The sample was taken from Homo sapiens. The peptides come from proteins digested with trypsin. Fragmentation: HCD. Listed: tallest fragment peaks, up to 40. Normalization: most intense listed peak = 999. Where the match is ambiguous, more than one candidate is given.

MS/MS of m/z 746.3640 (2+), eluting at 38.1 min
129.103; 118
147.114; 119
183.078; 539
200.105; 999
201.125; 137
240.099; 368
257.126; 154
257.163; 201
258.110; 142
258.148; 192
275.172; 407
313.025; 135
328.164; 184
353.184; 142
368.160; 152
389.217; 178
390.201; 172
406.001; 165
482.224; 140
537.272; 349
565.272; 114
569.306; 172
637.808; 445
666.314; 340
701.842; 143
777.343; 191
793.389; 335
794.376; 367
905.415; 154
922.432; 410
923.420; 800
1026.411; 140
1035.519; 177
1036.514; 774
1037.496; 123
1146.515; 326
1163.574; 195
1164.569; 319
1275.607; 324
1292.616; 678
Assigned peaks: 147.114 is y1 +K | 275.172 is y2 +Q | 390.201 is y3 +N[Deamidated] | 537.272 is y4 +F | 666.314 is y5 +E | 794.376 is y6 +Q | 923.420 is y7 +E | 1036.514 is y8 +L | 1164.569 is y9 +Q | 1292.616 is y10 +Q | 200.105 is b2 +AQ | 328.164 is b3 +Q | 569.306 is b5 +QL | 129.103 is y1-H2O | 257.163 is y2-H2O | 258.148 is y2-NH3 | 777.343 is y6-NH3 | 905.415 is y7-H2O | 1275.607 is y10-NH3 | 637.808 is y10-H2O(2+) | 701.842 is y11-H2O(2+) | 183.078 is b2-NH3 | 240.099 is internal EQ-H2O | 257.126 is internal QQ | 258.110 is internal EQ
Candidates: {"AQQQLEQEFN[Deamidated]QK": 0.99}
Precursor mass error: +8.9 ppm | Bonds covered: 10 of 11 | Protein: Rab GTPase-binding effector protein 1 (RABEP1, Q15276) | Position in protein: 31-42 | Species: Homo sapiens | Observed mass: 1490.713 Da | Order taken from the database: A1-Q2